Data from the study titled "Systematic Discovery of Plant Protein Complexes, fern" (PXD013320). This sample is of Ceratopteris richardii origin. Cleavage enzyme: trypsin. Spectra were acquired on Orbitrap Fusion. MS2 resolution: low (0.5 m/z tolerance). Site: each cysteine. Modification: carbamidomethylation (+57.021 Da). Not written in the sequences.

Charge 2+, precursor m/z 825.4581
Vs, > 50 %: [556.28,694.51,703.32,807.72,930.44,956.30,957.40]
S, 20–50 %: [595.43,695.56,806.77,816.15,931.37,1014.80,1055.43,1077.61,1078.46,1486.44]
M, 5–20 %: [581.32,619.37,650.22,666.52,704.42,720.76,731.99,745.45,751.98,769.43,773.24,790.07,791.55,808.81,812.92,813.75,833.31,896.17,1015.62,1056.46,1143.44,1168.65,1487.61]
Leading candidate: ALAILLVPYDFMAGR (0.90)
Modified residues: none
Theoretical neutral mass: 1648.9011 Da
Matched intensity: 35%
Cleavages seen: 6 of 14
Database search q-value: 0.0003
From protein: BAHD family acyltransferase, clade V (KP509_02G033000, A0A8T2V846)
Organism: Ceratopteris richardii
Precursor neutral mass: 1648.902 Da
Order not shown by the fragments: L2-L5, Y9-D10, F11-R15
Fragment ions:
ion	m/z
y5	581.32
b6	595.43
a7	666.52
b7	694.51
b7 M+1	695.56
y14++	790.07
b8	791.55
y8	956.30
y8 M+1	957.40
y9	1055.43
y9 M+1	1056.46
y10	1168.65